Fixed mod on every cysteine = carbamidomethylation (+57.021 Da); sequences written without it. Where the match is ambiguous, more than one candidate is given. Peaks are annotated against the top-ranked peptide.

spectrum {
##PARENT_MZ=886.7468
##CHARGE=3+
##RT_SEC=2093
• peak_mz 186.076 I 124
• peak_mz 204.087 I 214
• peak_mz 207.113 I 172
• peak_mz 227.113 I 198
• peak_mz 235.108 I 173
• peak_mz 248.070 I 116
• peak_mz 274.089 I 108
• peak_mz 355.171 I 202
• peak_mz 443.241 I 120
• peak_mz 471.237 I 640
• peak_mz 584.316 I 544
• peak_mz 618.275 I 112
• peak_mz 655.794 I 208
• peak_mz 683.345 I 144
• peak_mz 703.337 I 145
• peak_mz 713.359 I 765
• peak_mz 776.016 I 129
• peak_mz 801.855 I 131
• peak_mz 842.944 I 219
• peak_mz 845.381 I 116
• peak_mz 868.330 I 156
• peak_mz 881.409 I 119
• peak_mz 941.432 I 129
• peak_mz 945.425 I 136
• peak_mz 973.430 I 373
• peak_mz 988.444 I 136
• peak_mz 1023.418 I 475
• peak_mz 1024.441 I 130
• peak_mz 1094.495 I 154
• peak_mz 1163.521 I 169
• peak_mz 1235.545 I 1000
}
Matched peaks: 227.113 is y_2 +AH, 355.171 is y_3 +Q, 683.345 is y_6 +QTV, 1235.545 is y_11, 618.275 is y_11^2, 973.430 is y_17^2, 1094.495 is y_19^2 +LE, 235.108 is b_2 +SF, 471.237 is b_4 +VH, 584.316 is b_5 +L, 713.359 is b_6 +E, 655.794 is b_11^2, 988.444 is b_17^2, 941.432 is y_17-CH4SO^2, 1163.521 is b_10-H2O, 703.337 is b_12-H2O^2, 207.113 is a_2, 443.241 is a_4
Candidate peptides:
#1 SFVHLEPM[Oxidation]SHELPCGHTQTVQAH - 0.85
Mods: oxidation on M8
Formula: C114H172N34O36S2
Monoisotopic mass: 2657.2115 Da
Explained intensity: 71%
Source protein: Alpha-2-macroglobulin (A2M, P01023)
Organism: Homo sapiens
Neutral mass: 2657.219 Da
Residues whose order the peaks leave open: S1-F2, V3-H4, P7-E11, P13-T17, Q18-V20, A22-H23

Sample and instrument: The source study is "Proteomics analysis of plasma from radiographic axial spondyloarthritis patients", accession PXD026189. Taxonomy: Homo sapiens. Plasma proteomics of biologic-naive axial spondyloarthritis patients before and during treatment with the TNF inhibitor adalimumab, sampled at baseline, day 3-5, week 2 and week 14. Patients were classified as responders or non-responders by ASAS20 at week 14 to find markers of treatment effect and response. Sample conditions: material: depleted plasma; treatment: adalimumab; clinical group: axial spondyloarthritis, non-responder. The peptides come from proteins digested with trypsin. Spectrometer: Q Exactive HF.